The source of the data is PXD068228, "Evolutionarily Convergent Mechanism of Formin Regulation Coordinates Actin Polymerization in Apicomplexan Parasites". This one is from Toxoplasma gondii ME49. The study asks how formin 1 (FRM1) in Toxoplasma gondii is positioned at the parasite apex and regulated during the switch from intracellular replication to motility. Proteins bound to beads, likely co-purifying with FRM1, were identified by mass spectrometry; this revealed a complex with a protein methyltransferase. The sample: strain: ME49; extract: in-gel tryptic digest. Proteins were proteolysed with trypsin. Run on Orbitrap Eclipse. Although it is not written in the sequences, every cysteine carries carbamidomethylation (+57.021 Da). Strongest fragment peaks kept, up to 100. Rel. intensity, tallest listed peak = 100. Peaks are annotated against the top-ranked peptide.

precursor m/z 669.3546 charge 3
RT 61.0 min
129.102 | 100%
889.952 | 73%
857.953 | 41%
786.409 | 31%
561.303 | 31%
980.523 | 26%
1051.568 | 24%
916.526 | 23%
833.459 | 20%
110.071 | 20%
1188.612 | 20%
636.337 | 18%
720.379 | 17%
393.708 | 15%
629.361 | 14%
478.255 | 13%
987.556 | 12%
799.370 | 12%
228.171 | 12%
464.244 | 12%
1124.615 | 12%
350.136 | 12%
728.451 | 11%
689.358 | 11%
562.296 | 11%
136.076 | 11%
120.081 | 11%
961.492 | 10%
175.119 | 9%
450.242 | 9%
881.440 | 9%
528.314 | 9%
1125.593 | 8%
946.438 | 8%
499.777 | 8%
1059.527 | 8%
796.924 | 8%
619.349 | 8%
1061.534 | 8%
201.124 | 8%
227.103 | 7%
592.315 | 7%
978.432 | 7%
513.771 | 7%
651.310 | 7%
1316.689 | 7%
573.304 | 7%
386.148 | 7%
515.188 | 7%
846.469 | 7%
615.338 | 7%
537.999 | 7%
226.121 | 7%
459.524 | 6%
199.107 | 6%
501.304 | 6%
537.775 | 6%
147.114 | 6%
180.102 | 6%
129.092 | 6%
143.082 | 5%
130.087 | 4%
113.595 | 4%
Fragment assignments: 147.11 is y1 +K, 450.24 is y4 +M[Oxidation]GV, 592.32 is y6 +AA, 720.38 is y7 +Q, 833.46 is y8 +I, 980.52 is y9 +F, 1051.57 is y10 +A, 1188.61 is y11 +H, 1316.69 is y12 +Q, 796.92 is y14(2+) +YI, 889.95 is y16(2+) +GE, 636.34 is y17(3+) +K, 228.17 is b2 +VK, 478.26 is b8(2+), 513.77 is b9(2+) +A, 129.10 is y1-H2O, 130.09 is y1-NH3, 528.31 is y6-CH4SO, 916.53 is y9-CH4SO, 857.95 is y16-CH4SO(2+), 881.44 is y16-NH3(2+), 199.11 is b4-NH3(2+), 350.14 is int(GEY), 110.07 is H immonium, 120.08 is F immonium, 136.08 is Y immonium
Peptide candidates:
* VKGEYIQHAFIQAAM[Oxidation]GVK: confident
Modifications: oxidation on M15; Chemical formula: C91H144N24O25S; Monoisotopic mass: 2005.0455 Da; Explained intensity: 59%; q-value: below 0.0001; Protein match: Eukaryotic translation initiation factor 5B (TGME49_214270, S8GDQ5); Location: 841-858; Measured neutral mass: 2005.042 Da; Residues the ladder does not order: G3-E4, Y5-I6, M15-V17